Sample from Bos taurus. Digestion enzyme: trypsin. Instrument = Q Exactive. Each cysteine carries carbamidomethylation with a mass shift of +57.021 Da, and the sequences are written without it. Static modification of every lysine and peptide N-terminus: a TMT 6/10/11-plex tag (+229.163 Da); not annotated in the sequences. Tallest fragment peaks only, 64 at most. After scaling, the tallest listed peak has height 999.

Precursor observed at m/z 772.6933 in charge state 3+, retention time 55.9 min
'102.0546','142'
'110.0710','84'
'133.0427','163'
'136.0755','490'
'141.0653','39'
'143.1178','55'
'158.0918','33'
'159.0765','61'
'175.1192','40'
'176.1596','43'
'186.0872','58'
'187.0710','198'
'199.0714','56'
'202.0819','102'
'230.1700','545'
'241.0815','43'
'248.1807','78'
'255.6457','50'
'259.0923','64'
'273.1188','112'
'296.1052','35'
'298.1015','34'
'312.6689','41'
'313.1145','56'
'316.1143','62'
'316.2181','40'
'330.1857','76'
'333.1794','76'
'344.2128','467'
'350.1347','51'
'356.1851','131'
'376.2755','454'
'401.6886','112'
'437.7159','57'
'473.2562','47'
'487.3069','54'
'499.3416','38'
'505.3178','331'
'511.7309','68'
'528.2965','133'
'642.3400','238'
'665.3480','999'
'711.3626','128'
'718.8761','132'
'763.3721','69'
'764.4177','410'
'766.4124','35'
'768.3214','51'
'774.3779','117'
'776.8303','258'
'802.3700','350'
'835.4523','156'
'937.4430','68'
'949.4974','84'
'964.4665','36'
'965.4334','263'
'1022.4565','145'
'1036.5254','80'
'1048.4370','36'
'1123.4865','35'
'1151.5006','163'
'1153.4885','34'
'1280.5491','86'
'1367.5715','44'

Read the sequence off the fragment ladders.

Precursor at m/z 772.6933 and 3+, hence neutral mass 2315.058 Da.

Reading from the C-terminal end, the y series starts at water plus a proton (19.018):
y1 376.2755: +357.2577 = K(+229.16)
y2 505.3178: +129.0423 = E
y3 665.3480: +160.0302 = C(+57.02)
y4 764.4177: +99.0697 = V
y5 835.4523: +71.0346 = A
y6 949.4974: +114.0451 = N
y7 1036.5254: +87.0280 = S
Mass difference, last y ion to MH+: 1279.54 = a gap (residues unknown)

From the N-terminus, the b series, with one proton (1.007) as its origin:
b1 344.2128: +343.2055 = N with the terminal +229.16
b3 528.2965: +184.0837 = a gap, perhaps P + S
b4 642.3400: +114.0435 = N
b5 802.3700: +160.0300 = C(+57.02)
b6 965.4334: +163.0634 = Y
b7 1022.4565: +57.0231 = G
b8 1151.5006: +129.0441 = E
b9 1280.5491: +129.0485 = E
b10 1367.5715: +87.0224 = S

That gives N{184.0837}NCYGEESNAVCEK; these steps do not settle the rest.

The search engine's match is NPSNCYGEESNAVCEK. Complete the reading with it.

- PS: calculated 184.085, observed 184.0837
Its calculated mass is 2315.056 Da, and the precursor gives 2315.058.

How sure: very strong
Ion assignments: 376.2755 y1, 505.3178 y2, 665.3480 y3, 333.1794 y3^2+, 764.4177 y4, 835.4523 y5, 949.4974 y6, 1036.5254 y7, 344.2128 b1, 528.2965 b3, 642.3400 b4, 802.3700 b5, 965.4334 b6, 1022.4565 b7, 1151.5006 b8, 1280.5491 b9, 1367.5715 b10, 487.3069 y2-H2O, 316.2181 a1, 774.3779 a5, 937.4430 a6, 158.0918 NA-CO internal, 159.0765 GE-CO internal, 186.0872 NA internal, 187.0710 GE internal, 202.0819 SN internal, 241.0815 EE-H2O internal, 259.0923 EE internal, 273.1188 SNA internal, 298.1015 GEE-H2O internal, 316.1143 GEE internal, 350.1347 YGE internal, 102.0546 immonium E, 133.0427 immonium C(cam), 136.0755 immonium Y, 230.1700 intact tag